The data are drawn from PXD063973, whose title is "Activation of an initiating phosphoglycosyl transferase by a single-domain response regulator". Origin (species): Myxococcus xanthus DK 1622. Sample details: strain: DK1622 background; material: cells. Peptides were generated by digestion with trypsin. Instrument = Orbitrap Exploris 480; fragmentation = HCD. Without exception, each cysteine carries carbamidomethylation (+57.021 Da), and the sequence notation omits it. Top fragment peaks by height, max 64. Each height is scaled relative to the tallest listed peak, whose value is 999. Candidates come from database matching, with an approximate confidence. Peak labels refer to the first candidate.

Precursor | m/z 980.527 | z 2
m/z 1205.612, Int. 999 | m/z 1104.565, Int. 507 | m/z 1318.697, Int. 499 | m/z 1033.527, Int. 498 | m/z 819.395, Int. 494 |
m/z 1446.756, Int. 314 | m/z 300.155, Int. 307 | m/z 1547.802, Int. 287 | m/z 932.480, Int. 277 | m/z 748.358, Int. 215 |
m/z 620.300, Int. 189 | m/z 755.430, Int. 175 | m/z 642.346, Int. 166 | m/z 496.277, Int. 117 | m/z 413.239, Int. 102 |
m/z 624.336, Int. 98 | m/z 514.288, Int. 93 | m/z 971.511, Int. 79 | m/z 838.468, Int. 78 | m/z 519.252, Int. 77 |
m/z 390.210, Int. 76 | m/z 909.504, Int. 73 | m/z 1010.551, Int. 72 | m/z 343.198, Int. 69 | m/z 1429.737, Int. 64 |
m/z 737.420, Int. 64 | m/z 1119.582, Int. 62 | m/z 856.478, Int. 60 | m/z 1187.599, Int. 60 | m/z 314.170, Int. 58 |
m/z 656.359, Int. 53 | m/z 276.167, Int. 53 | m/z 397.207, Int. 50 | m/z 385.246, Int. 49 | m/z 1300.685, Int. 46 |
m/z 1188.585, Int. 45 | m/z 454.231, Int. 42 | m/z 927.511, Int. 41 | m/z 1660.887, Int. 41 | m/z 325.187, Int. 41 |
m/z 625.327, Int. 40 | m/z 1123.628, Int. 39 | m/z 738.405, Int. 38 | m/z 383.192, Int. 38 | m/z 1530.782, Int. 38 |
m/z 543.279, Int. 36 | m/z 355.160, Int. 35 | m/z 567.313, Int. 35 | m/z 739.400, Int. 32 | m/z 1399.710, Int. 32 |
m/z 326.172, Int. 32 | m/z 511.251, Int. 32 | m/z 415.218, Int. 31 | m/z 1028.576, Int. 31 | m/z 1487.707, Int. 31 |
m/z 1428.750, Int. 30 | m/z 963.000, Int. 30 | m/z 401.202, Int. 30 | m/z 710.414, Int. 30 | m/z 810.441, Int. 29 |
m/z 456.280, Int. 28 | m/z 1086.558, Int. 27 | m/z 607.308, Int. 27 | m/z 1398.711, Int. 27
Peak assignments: 276.167 y2+, 300.155 b3+, 314.170 internal AEL, 325.187 internal LTQ-H2O, 343.198 internal LTQ, 385.246 a4+, 390.210 y3+, 413.239 b4+, 415.218 internal AELT, 456.280 internal LTQL, 496.277 b5-H2O+, 514.288 b5+, 519.252 y4+, 620.300 y5+, 624.336 b6-H2O+, 642.346 b6+, 737.420 b7-H2O+, 738.405 b7-NH3+, 748.358 y6+, 755.430 b7+, 819.395 y7+, 838.468 b8-H2O+, 856.478 b8+, 909.504 b9-H2O+, 927.511 b9+, 932.480 y8+, 971.511 precursor-H2O++, 1010.551 b10-H2O+, 1033.527 y9+, 1086.558 y10-H2O+, 1104.565 y10+, 1123.628 b11-H2O+, 1187.599 y11-H2O+, 1188.585 y11-NH3+, 1205.612 y11+, 1300.685 y12-H2O+, 1318.697 y12+, 1428.750 y13-H2O+, 1429.737 y13-NH3+, 1446.756 y13+, 1530.782 y14-NH3+, 1547.802 y14+, 1660.887 y15+
Top hit: VAELTQLTATLAQTENTR
ID confidence: highly likely
Modified residues: none
Chemical formula: C82H142N24O31
Theoretical neutral mass: 1959.0273 Da
Matched intensity: 90%
Bond coverage: 14 of 17
Protein match: Adventurous-gliding motility protein Z (aglZ, Q1D823)
Position in protein: 966-983
Taxon: Myxococcus xanthus